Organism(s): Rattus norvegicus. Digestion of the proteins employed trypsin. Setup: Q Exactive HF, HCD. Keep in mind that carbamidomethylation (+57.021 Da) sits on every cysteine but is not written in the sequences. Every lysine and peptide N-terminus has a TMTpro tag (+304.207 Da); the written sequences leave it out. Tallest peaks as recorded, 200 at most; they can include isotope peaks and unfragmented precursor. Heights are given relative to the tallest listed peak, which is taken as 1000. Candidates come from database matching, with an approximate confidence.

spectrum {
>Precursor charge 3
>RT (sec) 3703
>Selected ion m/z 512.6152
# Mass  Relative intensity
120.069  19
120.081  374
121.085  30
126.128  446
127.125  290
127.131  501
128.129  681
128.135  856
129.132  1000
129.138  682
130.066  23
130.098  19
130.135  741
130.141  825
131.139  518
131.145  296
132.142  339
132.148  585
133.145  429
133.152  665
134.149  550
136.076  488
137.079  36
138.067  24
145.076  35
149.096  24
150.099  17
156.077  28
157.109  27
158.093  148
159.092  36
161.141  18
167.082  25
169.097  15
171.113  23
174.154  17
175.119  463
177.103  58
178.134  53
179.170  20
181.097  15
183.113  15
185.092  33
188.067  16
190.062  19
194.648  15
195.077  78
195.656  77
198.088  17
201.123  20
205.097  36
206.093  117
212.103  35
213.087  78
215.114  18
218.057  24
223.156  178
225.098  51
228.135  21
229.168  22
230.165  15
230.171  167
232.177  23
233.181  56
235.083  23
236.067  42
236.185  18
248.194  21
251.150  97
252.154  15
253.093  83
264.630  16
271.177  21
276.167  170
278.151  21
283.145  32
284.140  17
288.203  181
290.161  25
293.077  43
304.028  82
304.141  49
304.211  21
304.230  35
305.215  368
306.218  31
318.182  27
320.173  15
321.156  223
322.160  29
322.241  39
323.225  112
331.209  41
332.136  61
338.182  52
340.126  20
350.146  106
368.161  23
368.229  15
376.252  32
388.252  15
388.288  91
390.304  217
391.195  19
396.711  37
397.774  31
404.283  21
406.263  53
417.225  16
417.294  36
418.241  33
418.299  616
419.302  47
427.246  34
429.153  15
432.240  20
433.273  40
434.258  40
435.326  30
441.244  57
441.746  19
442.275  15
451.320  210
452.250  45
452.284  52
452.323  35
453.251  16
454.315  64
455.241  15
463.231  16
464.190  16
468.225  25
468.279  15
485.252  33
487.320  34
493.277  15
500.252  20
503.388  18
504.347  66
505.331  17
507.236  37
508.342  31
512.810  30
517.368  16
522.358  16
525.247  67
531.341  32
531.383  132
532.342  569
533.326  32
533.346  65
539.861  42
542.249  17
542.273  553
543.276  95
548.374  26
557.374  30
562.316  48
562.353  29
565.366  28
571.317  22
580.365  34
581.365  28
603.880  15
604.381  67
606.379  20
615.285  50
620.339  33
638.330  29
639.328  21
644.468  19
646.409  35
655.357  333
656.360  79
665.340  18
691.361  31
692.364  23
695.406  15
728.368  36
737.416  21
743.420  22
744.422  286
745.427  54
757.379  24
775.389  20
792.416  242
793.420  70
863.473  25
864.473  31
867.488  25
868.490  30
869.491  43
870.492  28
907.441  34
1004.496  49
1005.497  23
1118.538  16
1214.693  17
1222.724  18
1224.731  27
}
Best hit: INPDHIGFYR - 0.99
Mods: only the fixed ones
Elemental formula: C65[13C]7H107N17[15N]2O18
Mass error: +1.3 ppm
Explained intensity: 78%
Cleavages seen: 9 of 9
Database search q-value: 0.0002
Observed mass: 1534.824 Da
Order not fixed by the main ion series: none
Explained peaks: 175.119 -> y1 | 338.182 -> y2 | 485.252 -> y3 | 542.273 -> y4 | 655.357 -> y5 | 792.416 -> y6 | 396.711 -> y6(2+) | 907.441 -> y7 | 1004.496 -> y8 | 1118.538 -> y9 | 418.299 -> b1 | 532.342 -> b2 | 744.422 -> b4 | 441.244 -> b5(2+) | 157.109 -> y1-H2O | 158.093 -> y1-NH3 | 320.173 -> y2-H2O | 321.156 -> y2-NH3 | 468.225 -> y3-NH3 | 525.247 -> y4-NH3 | 638.330 -> y5-NH3 | 775.389 -> y6-NH3 | 863.473 -> b5-H2O | 432.240 -> b5-H2O(2+) | 390.304 -> a1 | 504.347 -> a2 | 171.113 -> IG internal | 177.103 -> GF-CO internal | 185.092 -> PD-CO internal | 205.097 -> GF internal | 212.103 -> NP internal | 213.087 -> PD internal | 223.156 -> HI-CO internal | 225.098 -> DH-CO internal | 251.150 -> HI internal | 253.093 -> DH internal | 318.182 -> IGF internal | 350.146 -> PDH internal | 368.161 -> GFY internal | 455.241 -> HIGF internal | 463.231 -> PDHI internal | 464.190 -> NPDH internal | 120.081 -> imm F | 136.076 -> imm Y | 305.215 -> tag ion | 126.128 -> reporter ion | 127.125 -> reporter ion | 127.131 -> reporter ion | 128.129 -> reporter ion | 128.135 -> reporter ion | 129.132 -> reporter ion | 129.138 -> reporter ion | 130.135 -> reporter ion | 130.141 -> reporter ion | 131.139 -> reporter ion | 131.145 -> reporter ion | 132.142 -> reporter ion | 132.148 -> reporter ion | 133.145 -> reporter ion | 133.152 -> reporter ion | 134.149 -> reporter ion | 121.085 -> imm F 13C | 137.079 -> imm Y 13C | 252.154 -> HI internal 13C | 306.218 -> tag ion 13C | 322.160 -> y2-NH3 13C | 419.302 -> b1 13C | 441.746 -> b5(2+) 13C | 533.346 -> b2 13C | 543.276 -> y4 13C | 639.328 -> y5-NH3 13C | 656.360 -> y5 13C | 745.427 -> b4 13C | 793.420 -> y6 13C | 1005.497 -> y8 13C